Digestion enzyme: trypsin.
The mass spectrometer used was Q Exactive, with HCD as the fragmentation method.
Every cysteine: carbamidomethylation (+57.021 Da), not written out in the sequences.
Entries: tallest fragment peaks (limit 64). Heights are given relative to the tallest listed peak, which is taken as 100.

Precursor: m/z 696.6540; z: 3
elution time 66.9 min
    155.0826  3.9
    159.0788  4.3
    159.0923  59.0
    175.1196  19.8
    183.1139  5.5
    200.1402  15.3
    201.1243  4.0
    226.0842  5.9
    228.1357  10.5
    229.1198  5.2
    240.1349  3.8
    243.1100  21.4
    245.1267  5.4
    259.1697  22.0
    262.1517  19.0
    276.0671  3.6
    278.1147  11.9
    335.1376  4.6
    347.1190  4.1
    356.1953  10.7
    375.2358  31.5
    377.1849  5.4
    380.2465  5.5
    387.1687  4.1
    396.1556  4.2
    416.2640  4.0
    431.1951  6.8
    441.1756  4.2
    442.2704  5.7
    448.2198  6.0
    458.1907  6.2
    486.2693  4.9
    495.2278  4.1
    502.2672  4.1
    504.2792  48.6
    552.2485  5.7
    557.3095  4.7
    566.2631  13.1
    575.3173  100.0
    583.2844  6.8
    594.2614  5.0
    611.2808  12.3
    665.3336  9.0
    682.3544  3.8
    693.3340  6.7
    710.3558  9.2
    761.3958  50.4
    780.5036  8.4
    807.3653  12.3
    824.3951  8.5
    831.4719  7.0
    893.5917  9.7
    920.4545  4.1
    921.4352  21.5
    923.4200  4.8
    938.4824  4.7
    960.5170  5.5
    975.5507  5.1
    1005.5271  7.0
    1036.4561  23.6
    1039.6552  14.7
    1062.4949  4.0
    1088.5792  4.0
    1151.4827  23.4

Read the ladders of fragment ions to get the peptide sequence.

Since the precursor at m/z 696.6540 has charge 3+, its neutral mass is 2086.940 Da.

y series, C-terminal residue first, counted from water plus a proton (19.018):
y1 175.1196: +156.1018 = R
y2 262.1517: +87.0321 = S
y3 375.2358: +113.0841 = L/I
y4 504.2792: +129.0434 = E
y5 575.3173: +71.0381 = A
y6 761.3958: +186.0785 = W
y7 921.4352: +160.0394 = C(+57.02)
y8 1036.4561: +115.0209 = D
y9 1151.4827: +115.0266 = D
End of the y ladder to MH+: 936.46 = an unresolved gap

b series, read from the N-terminus, starting from a proton (1.007):
b(n) 448.2198: +447.2125 = an unresolved gap
b(n) 611.2808: +163.0610 = Y
b(n) 710.3558: +99.0750 = V
b(n) 824.3951: +114.0393 = N

b 824.3951 plus y 1151.4827 differs from the neutral mass plus two protons by 113.08 = L/I

Sequence with mass gaps: [gap 447.2125]YVNLDDCWAELSR. Any L could be I.

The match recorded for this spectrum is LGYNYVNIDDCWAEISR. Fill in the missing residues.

LGYN weighs 447.212, for the gap of 447.2125.
The peptide's calculated mass is 2086.942 Da.

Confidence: 99%
Identified fragments:
  159.09 imm W
  175.12 y1
  183.11 int IS-H2O
  200.14 int NI-CO
  201.12 int IS
  228.14 int NI
  229.12 int ID
  245.13 y2-NH3
  262.15 y2
  276.07 int DC
  278.11 int YN
  335.14 int GYN
  347.12 int CW
  375.24 y3
  377.18 int NYV
  387.17 int WAE
  431.20 b4-NH3
  441.18 int YNY
  448.22 b4
  458.19 int NIDD
  486.27 y4-H2O
  504.28 y4
  557.31 y5-H2O
  575.32 y5
  594.26 b5-NH3
  611.28 b5
  682.35 a6
  710.36 b6
  761.40 y6
  807.37 b7-NH3
  824.40 b7
  920.45 b8-NH3
  921.44 y7
  1036.46 y8
  1151.48 y9